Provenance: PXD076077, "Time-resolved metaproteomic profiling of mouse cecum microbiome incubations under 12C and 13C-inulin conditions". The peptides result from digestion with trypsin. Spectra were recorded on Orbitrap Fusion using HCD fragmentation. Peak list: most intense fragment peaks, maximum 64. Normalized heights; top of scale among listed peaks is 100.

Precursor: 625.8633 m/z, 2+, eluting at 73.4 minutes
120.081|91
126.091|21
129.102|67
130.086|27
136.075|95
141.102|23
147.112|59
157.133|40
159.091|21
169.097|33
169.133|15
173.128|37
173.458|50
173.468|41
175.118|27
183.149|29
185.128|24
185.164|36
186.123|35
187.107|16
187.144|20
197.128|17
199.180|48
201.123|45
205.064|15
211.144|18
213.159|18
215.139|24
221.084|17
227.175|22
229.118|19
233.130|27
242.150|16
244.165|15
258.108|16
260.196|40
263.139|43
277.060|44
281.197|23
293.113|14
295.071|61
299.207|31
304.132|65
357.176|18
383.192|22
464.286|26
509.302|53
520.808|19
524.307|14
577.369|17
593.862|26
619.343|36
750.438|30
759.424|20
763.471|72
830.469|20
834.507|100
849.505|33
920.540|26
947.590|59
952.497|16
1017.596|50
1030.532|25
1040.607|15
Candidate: VGM(ox)IASVLGFLK, probability 0.99
Molecular formula: C58H99N13O15S
Theoretical neutral mass: 1249.7104 Da
Neutral mass: 1249.712 Da
Residues whose order the peaks leave open: V1-M3, S6-V7, G9-F10
Fragment ions:
120.081|91 (immonium F)
126.091|21 (unknown)
129.102|67 (a2)
130.086|27 (y1-NH3)
136.075|95 (unknown)
141.102|23 (unknown)
147.112|59 (y1)
157.133|40 (unknown)
159.091|21 (unknown)
169.097|33 (unknown)
169.133|15 (unknown)
173.128|37 (unknown)
173.458|50 (unknown)
173.468|41 (unknown)
175.118|27 (unknown)
183.149|29 (unknown)
185.128|24 (unknown)
185.164|36 (unknown)
186.123|35 (unknown)
187.107|16 (unknown)
187.144|20 (unknown)
197.128|17 (unknown)
199.180|48 (unknown)
201.123|45 (unknown)
205.064|15 (unknown)
211.144|18 (unknown)
213.159|18 (unknown)
215.139|24 (unknown)
221.084|17 (unknown)
227.175|22 (unknown)
229.118|19 (unknown)
233.130|27 (unknown)
242.150|16 (unknown)
244.165|15 (unknown)
258.108|16 (unknown)
260.196|40 (y2)
263.139|43 (unknown)
277.060|44 (unknown)
281.197|23 (unknown)
293.113|14 (unknown)
295.071|61 (unknown)
299.207|31 (unknown)
304.132|65 (b3)
357.176|18 (unknown)
383.192|22 (unknown)
464.286|26 (y4)
509.302|53 (unknown)
520.808|19 (unknown)
524.307|14 (unknown)
577.369|17 (y5)
593.862|26 (p-CH4SO²⁺)
619.343|36 (unknown)
750.438|30 (unknown)
759.424|20 (unknown)
763.471|72 (y7)
830.469|20 (unknown)
834.507|100 (y8)
849.505|33 (unknown)
920.540|26 (unknown)
947.590|59 (y9)
952.497|16 (unknown)
1017.596|50 (unknown)
1030.532|25 (unknown)
1040.607|15 (b11-CH4SO)